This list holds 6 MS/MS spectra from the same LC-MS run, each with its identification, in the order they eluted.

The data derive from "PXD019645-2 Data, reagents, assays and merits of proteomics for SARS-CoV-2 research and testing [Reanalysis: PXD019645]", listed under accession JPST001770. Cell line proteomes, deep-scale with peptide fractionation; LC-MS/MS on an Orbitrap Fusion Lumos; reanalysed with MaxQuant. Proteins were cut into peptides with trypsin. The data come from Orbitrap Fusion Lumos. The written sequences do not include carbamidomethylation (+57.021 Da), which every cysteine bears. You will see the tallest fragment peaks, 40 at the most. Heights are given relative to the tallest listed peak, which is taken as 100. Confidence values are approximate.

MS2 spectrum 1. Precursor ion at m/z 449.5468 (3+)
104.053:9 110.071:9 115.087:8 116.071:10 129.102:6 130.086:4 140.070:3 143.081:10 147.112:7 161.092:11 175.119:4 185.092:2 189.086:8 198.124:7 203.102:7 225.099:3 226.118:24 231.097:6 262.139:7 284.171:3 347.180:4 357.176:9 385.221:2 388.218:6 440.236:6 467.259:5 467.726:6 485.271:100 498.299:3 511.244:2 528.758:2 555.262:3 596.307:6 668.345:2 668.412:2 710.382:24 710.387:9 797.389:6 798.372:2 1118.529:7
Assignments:
| m/z | ion |
|---|---|
| 104.053 | immonium M |
| 110.071 | immonium H |
| 175.119 | y1 |
| 440.236 | y3 |
| 467.726 | y7++ |
| 511.244 | y8++ |
| 555.262 | y4 |
| 668.345 | y5 |
| 797.389 | y6 |
| 1118.529 | y9 |
Assignment: MPPSHELDHQR
Confidence in the match: firm, 99%
Matched intensity: 15% | Bonds covered: 8 of 10 | Stretches of unproven order: M1-P2, H9-Q10

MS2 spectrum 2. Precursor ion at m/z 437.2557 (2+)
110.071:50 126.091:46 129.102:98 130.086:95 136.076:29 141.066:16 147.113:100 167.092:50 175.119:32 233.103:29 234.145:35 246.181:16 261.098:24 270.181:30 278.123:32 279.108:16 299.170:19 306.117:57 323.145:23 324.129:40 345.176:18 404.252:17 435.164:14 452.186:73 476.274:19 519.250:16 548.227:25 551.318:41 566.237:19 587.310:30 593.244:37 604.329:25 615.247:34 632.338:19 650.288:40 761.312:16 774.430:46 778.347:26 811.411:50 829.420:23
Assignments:
| m/z | ion |
|---|---|
| 129.102 | y1-H2O |
| 130.086 | y1-NH3 |
| 147.113 | y1 |
| 234.145 | y2 |
| 270.181 | b2 |
| 345.176 | y3-H2O |
| 476.274 | y4 |
| 604.329 | y5 |
Assignment: (+42.01)-VKQIESK
Confidence in the match: good, 85%
Other candidates: VK(+42.01)QIESK, speculative, 10%
Matched intensity: 30% | Bonds covered: 4 of 6 | Stretches of unproven order: V1-K2, I4-E5

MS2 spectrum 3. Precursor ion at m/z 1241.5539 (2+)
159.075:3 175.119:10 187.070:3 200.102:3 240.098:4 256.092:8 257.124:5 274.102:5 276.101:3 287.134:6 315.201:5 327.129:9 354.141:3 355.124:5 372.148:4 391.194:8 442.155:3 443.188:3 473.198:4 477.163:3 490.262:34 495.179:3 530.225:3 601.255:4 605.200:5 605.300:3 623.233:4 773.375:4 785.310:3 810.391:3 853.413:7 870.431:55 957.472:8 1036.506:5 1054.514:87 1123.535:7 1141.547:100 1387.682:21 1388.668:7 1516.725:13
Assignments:
| m/z | ion |
|---|---|
| 159.075 | a2 |
| 175.119 | y1 |
| 187.070 | b2 |
| 200.102 | int AQ |
| 256.092 | b3-H2O |
| 257.124 | int QQ |
| 274.102 | b3 |
| 287.134 | y2-NH3 |
| 327.129 | b4-H2O |
| 372.148 | int QQD |
| 391.194 | y3 |
| 443.188 | int AQQD |
| 473.198 | b5 |
| 490.262 | y4 |
| 601.255 | b6 |
| 773.375 | y7 |
| 785.310 | b8-H2O |
| 853.413 | y8-NH3 |
| 870.431 | y8 |
| 957.472 | y9 |
| 1036.506 | y10-H2O |
| 1054.514 | y10 |
| 1123.535 | y11-H2O |
| 1141.547 | y11 |
| 1387.682 | y13 |
| 1516.725 | y14 |
Assignment: DASAQQDSYEFVSPSPPADVSER
Confidence in the match: firm, 99%
Matched intensity: 89% | Bonds covered: 14 of 22 | Stretches of unproven order: D1-A2, A4-Q5, D7-Y9, F11-V12, P17-D19, S21-E22

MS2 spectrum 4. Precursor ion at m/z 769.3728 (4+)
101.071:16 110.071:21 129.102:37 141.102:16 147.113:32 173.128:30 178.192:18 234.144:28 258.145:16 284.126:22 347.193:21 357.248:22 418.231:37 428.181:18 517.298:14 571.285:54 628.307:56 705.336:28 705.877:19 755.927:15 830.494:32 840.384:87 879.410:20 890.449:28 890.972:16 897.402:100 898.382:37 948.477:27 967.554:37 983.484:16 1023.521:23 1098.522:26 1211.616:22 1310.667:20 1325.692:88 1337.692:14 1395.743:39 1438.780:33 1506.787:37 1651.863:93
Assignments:
| m/z | ion |
|---|---|
| 101.071 | immonium Q |
| 110.071 | immonium H |
| 129.102 | y1-H2O |
| 147.113 | y1 |
| 258.145 | y2-H2O |
| 284.126 | int PAD |
| 347.193 | y3 |
| 418.231 | y4 |
| 517.298 | y5 |
| 571.285 | b5 |
| 628.307 | b6 |
| 830.494 | y8 |
| 840.384 | b8 |
| 897.402 | b9 |
| 967.554 | y9 |
| 1395.743 | y13 |
| 1506.787 | y14-NH3 |
| 1651.863 | y16 |
Assignment: LREGDGPDGPADDGAGAQADLEHSLLVAAEK
Confidence in the match: good, 90%
Matched intensity: 57% | Bonds covered: 12 of 30 | Stretches of unproven order: L1-D5, P7-D8, P10-A15, G16-Q18, A19-E22, S24-L26, A29-E30

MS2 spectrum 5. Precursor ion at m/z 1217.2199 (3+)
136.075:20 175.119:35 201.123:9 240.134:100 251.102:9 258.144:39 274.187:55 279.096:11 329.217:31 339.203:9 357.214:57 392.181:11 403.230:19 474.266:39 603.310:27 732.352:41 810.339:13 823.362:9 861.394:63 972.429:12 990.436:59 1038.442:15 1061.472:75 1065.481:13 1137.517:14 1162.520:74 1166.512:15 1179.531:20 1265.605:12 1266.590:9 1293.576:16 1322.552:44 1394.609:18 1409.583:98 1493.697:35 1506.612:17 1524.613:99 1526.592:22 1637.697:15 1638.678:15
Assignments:
| m/z | ion |
|---|---|
| 136.075 | immonium Y |
| 175.119 | y1 |
| 201.123 | int SL |
| 240.134 | b3-H2O |
| 251.102 | int DY-CO |
| 258.144 | b3 |
| 274.187 | y2 |
| 279.096 | int DY |
| 329.217 | a4 |
| 339.203 | b4-H2O |
| 357.214 | b4 |
| 392.181 | int IDY |
| 403.230 | y3 |
| 474.266 | y4 |
| 603.310 | y5 |
| 732.352 | y6 |
| 810.339 | y14-H2O++ |
| 861.394 | y7 |
| 972.429 | y8-H2O |
| 990.436 | y8 |
| 1061.472 | y9 |
| 1162.520 | y10 |
| 1265.605 | b13 |
| 1322.552 | y11 |
| 1409.583 | y12 |
| 1506.612 | y13-H2O |
| 1524.613 | y13 |
| 1637.697 | y14 |
Assignment: GSLVVTNGGVEHDLDQIDYIDSCTAEEEEAEVR
Confidence in the match: firm, 99%
Matched intensity: 84% | Bonds covered: 17 of 32 | Stretches of unproven order: G1-L3, V5-D13, L14-Y19

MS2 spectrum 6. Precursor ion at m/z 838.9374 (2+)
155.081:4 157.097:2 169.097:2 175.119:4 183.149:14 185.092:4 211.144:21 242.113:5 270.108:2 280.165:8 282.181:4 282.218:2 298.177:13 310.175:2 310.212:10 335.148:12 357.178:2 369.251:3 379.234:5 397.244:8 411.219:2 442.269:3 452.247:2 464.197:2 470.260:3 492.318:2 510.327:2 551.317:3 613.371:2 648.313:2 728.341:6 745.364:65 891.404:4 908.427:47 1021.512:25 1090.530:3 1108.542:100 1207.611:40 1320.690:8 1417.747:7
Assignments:
| m/z | ion |
|---|---|
| 155.081 | b2-H2O |
| 157.097 | int SP-CO |
| 169.097 | int PA |
| 175.119 | y1 |
| 183.149 | int PL-CO |
| 185.092 | int SP |
| 211.144 | int PL |
| 242.113 | b3-H2O |
| 280.165 | int SPL-H2O |
| 282.181 | int PAL |
| 298.177 | int SPL |
| 310.212 | int PLV |
| 335.148 | y2 |
| 357.178 | b4 |
| 397.244 | int SPLV |
| 452.247 | b5-H2O |
| 470.260 | b5 |
| 510.327 | int PLVSL |
| 551.317 | b6-H2O |
| 648.313 | y5 |
| 728.341 | y6-NH3 |
| 745.364 | y6 |
| 891.404 | y7-NH3 |
| 908.427 | y7 |
| 1021.512 | y8 |
| 1090.530 | y9-H2O |
| 1108.542 | y9 |
| 1207.611 | y10 |
| 1320.690 | y11 |
| 1417.747 | y12 |
Assignment: ATSPLVSLYPALECR
Confidence in the match: firm, 99%
Matched intensity: 94% | Bonds covered: 10 of 14 | Stretches of unproven order: A1-S3, A11-E13